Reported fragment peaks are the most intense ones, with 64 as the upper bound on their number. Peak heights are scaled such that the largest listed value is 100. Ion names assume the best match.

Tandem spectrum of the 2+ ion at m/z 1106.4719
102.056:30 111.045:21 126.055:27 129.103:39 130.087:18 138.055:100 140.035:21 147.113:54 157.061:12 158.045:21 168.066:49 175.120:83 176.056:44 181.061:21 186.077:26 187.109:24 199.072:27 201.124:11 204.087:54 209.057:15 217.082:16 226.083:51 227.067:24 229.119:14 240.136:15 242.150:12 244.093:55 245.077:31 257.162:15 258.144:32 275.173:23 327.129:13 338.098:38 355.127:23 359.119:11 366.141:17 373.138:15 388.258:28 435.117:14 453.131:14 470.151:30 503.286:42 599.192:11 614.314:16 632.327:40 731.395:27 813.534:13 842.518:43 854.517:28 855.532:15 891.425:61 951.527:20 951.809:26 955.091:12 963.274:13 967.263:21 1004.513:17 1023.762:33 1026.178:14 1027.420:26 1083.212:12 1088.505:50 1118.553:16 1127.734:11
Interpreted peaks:
  147.113 y1
  275.173 y2
  388.258 y3
  503.286 y4
  632.327 y5
  731.395 y6
  244.093 b2
  373.138 b3
  129.103 y1-H2O
  130.087 y1-NH3
  257.162 y2-H2O
  258.144 y2-NH3
  614.314 y5-H2O
  226.083 b2-H2O
  227.067 b2-NH3
  355.127 b3-H2O
  470.151 b4-H2O
  599.192 b5-H2O
  102.056 a1
  359.119 NED internal
Peptide matches:
1) ENEDENSSSTNLC[+58.0055]VEDLQK (probable)
Source protein: Lymphoid-specific helicase (HELLS, Q9NRZ9)
Location: 157-175
Protein's organism: Homo sapiens

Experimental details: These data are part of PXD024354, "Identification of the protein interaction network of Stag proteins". The biological source of the sample is Homo sapiens. Conditions of this sample: strain: HCT116 RAD21-mAID-mClover OsTIR1; material: chromatin-bound protein immunoprecipitate. The sample was digested using trypsin. The instrument used was Q Exactive. Note that fragments of known charge are reported as if singly charged.